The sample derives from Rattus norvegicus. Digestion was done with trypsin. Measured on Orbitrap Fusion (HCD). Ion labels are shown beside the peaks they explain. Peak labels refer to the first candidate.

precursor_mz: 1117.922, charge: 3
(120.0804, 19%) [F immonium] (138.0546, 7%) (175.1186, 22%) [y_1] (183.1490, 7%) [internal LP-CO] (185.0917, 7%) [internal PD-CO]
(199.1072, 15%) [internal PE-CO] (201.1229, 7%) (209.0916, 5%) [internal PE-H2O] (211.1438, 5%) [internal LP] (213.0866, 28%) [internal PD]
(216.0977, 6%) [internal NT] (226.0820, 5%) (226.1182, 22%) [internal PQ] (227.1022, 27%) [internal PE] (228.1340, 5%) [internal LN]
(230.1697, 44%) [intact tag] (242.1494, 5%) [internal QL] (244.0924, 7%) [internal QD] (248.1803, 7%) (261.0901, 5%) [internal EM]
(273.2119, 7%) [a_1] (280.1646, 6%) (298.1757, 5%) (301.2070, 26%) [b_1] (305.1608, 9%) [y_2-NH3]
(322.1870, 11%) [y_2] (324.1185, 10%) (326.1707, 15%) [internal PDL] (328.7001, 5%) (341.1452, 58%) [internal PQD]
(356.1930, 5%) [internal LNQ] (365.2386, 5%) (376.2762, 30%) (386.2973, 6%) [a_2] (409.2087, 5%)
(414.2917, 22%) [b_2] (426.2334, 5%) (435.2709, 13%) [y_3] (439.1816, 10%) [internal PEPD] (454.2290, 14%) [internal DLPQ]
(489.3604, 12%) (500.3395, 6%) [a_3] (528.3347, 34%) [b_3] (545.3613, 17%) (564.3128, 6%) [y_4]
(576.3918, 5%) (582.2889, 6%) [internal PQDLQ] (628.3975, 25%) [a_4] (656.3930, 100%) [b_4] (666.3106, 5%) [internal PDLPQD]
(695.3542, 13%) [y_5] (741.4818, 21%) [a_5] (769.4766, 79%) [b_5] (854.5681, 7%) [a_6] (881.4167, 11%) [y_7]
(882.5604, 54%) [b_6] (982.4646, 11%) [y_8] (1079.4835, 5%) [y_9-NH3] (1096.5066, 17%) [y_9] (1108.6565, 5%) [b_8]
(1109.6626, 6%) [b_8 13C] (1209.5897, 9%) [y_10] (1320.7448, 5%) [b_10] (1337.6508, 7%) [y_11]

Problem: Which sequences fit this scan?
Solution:
#1 (tmt)-ALNQLLPEPDLPQDLQQLNTGEMEIFR [0.99]

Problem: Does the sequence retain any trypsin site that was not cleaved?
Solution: No site was missed.

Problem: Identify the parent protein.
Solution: Signal transducer and activator of transcription (Stat2, Q5XI26), residues 772 to 798.

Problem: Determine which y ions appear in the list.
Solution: y1, y2, y3, y4, y5, y7, y8, y9, y10 and y11.

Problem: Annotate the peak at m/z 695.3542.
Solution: That's y_5 at m/z 695.3542, in other words the last 5 residues (MEIFR), charge 1+.